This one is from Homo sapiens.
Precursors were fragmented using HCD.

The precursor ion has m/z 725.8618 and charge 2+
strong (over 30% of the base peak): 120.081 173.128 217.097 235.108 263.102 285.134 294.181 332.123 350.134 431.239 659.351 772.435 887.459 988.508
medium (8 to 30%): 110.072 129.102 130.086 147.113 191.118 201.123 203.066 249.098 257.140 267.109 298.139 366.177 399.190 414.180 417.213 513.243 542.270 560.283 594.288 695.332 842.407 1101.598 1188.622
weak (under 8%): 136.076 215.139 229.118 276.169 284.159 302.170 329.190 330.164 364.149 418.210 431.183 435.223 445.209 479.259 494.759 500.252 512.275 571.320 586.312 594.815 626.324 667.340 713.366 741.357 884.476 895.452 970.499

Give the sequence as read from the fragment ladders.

With a charge of 2+, the precursor at m/z 725.8618 amounts to 1449.709 Da as a neutral molecule.

For the y series, read from the C-terminus and start from water plus a proton (19.018):
y1 147.113: +128.095 = K
y2 294.181: +147.068 = F
y3 431.239: +137.058 = H
y4 560.283: +129.044 = E
y5 659.351: +99.068 = V
y6 772.435: +113.084 = L/I
y7 887.459: +115.024 = D
y8 988.508: +101.049 = T
y9 1101.598: +113.090 = L/I
y10 1188.622: +87.024 = S
The last y ion falls 262.09 short of MH+, which corresponds to possibly D + F, or M + M

b ladder (N-terminus first), start = proton (1.007):
b2 263.102: +262.095 = possibly D + F, or M + M
b3 350.134: +87.032 = S

Result: [262.095 Da]SLTDLVEHFK, incomplete where a mass is shown. L is written for L/I.

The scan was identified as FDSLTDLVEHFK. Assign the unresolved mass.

FD accounts for the 262.095 gap (calc. 262.095).
Calculated mass 1449.714 Da; observed 1449.709 Da.

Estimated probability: 99%
Identified fragments:
110.072	imm. H
120.081	imm. F
129.102	y(1)-H2O
130.086	y(1)-NH3
147.113	y(1)
173.128	SL-CO internal
201.123	SL internal
203.066	DS internal
215.139	LT internal
229.118	DL internal
235.108	a(2)
249.098	EH-H2O internal
257.140	HF-CO internal
263.102	b(2)
267.109	EH internal
276.169	y(2)-H2O
284.159	SLT-H2O internal
285.134	HF internal
294.181	y(2)
302.170	SLT internal
330.164	LTD internal
332.123	b(3)-H2O
350.134	b(3)
366.177	VEH internal
414.180	EHF internal
431.239	y(3)
445.209	b(4)-H2O
479.259	LVEH internal
494.759	y(8)^2
513.243	VEHF internal
542.270	y(4)-H2O
560.283	y(4)
594.815	y(10)^2
659.351	y(5)
772.435	y(6)
887.459	y(7)
970.499	y(8)-H2O
988.508	y(8)
1101.598	y(9)
1188.622	y(10)